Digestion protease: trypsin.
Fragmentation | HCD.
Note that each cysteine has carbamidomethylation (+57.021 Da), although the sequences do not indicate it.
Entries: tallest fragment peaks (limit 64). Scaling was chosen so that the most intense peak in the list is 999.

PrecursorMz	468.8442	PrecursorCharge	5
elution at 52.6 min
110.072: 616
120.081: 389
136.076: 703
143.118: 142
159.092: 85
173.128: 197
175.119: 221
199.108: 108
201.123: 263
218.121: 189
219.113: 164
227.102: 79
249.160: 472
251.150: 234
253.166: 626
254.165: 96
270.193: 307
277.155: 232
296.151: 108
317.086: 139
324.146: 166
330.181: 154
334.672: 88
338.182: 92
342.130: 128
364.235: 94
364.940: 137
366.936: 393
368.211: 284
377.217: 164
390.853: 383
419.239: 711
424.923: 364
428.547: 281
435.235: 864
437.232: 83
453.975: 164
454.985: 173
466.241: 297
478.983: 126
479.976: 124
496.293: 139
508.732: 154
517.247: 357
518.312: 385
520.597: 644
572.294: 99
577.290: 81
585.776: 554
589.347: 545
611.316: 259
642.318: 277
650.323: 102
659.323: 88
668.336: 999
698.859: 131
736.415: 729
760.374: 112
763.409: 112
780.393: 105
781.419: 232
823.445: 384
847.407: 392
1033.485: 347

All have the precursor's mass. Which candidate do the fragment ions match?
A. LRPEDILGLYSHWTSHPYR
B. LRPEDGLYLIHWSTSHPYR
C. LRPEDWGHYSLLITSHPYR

The answer is B.

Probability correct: 99%
Marked peaks: 110.07 H immonium | 136.08 Y immonium | 159.09 W immonium | 175.12 y1 | 199.11 int(PE-CO) | 218.12 y3^2 | 227.10 int(PE) | 249.16 int(LY-CO) | 251.15 int(IH) | 253.17 b2-NH3 | 270.19 b2 | 277.16 int(LY) | 296.15 int(HW-CO) | 324.15 int(HW) | 334.67 b6^2 | 338.18 y2 | 342.13 int(PED) | 364.24 int(LIH) | 390.85 y9^3 | 428.55 y10^3 | 435.24 y3 | 437.23 int(IHW) | 466.24 y11^3 | 496.29 b4 | 508.73 y8-NH3^2 | 517.25 y8^2 | 520.60 y12^3 | 572.29 y4 | 585.78 y9^2 | 611.32 b5 | 642.32 y10^2 | 650.32 b6-H2O | 659.32 y5 | 668.34 b6 | 698.86 y11^2 | 760.37 y6 | 763.41 b7-H2O | 780.39 y12^2 | 781.42 b7 | 847.41 y7 | 1033.49 y8